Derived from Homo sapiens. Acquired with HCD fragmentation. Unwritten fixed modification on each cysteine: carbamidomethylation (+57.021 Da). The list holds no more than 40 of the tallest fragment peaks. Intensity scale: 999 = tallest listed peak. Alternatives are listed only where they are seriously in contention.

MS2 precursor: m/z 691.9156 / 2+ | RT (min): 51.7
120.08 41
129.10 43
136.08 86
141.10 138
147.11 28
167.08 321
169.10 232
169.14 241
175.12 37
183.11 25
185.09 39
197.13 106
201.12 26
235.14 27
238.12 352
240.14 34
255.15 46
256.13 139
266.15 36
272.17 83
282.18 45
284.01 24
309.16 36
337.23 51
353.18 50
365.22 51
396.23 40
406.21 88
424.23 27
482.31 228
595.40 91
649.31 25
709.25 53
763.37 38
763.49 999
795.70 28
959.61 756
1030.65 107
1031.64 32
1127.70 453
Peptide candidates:
- PSAPAPVPALPLPR - 99%
PTMs: none
Bond coverage: 9 of 13
Species: Homo sapiens
Measured neutral mass: 1381.817 Da
Order not shown by the fragments: P1-S2, P6-V7, P8-A9, P11-L12
Ion assignments: int AP-CO (141.10), b2-H2O (167.08), int AP (169.10), int PV-CO (169.14), y1 (175.12), b2 (185.09), int PV (197.13), b3-H2O (238.12), int APA (240.14), y2-NH3 (255.15), b3 (256.13), int PAP (266.15), y2 (272.17), int PAL (282.18), b4 (353.18), int PAPV (365.22), a5 (396.23), b5-H2O (406.21), b5 (424.23), y4 (482.31), y5 (595.40), y7 (763.49), y9 (959.61), y10 (1030.65), y11 (1127.70)